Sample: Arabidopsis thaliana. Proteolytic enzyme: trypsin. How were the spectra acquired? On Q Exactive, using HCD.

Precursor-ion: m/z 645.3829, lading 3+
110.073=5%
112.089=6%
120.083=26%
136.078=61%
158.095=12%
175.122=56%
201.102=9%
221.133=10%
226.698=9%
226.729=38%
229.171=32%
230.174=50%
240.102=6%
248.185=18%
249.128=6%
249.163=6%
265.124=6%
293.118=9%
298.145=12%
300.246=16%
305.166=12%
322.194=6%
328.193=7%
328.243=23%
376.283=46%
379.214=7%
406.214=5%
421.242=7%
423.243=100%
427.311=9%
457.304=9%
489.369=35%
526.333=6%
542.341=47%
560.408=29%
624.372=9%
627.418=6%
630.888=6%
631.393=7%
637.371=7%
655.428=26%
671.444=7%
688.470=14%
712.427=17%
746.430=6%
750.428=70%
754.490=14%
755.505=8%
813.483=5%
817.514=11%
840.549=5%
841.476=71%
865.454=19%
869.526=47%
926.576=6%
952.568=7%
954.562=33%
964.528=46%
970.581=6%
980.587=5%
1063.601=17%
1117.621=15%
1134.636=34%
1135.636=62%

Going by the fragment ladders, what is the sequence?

The neutral mass of the precursor (m/z 645.3829, 3+) is 1933.127 Da.

For the y series, read from the C-terminus and start from water plus a proton (19.018):
y1 376.283: +357.265 = K(+229.16)
y2 489.369: +113.086 = L/I
y3 560.408: +71.039 = A
y4 688.470: +128.062 = Q
y5 817.514: +129.044 = E
y6 980.587: +163.073 = Y
Between the last y ion and the whole peptide (MH+): 953.55 = a stretch that the mass alone does not identify

b series, N-terminal end first, starting from the mass of a proton (1.007):
b2 457.304: +456.297 = a gap consistent with A + R, or L/I + N, or Q + V, after taking off the terminal +229.16
b? 712.427: +255.123 = a stretch that the mass alone does not identify
b? 841.476: +129.049 = E
b? 954.562: +113.086 = L/I
b? 1117.621: +163.059 = Y

These steps get as far as [456.297 Da][255.123 Da]ELYEQALK[+229.1629], leaving the gaps open. L = Leu or Ile.

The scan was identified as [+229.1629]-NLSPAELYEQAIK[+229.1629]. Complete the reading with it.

456.297 Da is [+229.1629]-NL, whose residues add up to 456.290.
255.123 Da is SPA, whose residues add up to 255.122.
Its calculated mass is 1933.093 Da, and the precursor gives 1933.127.

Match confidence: high, 99%
Assigned peaks: imm(Y) 136.08 | whole tag 230.17 | int. PAE 298.15 | y1 376.28 | b2 457.30 | y2 489.37 | b3-H2O 526.33 | y3 560.41 | b4-NH3 624.37 | y4-NH3 671.44 | y4 688.47 | b5 712.43 | a6 813.48 | y5 817.51 | b6 841.48 | a7 926.58 | b7 954.56 | y6 980.59 | b8 1117.62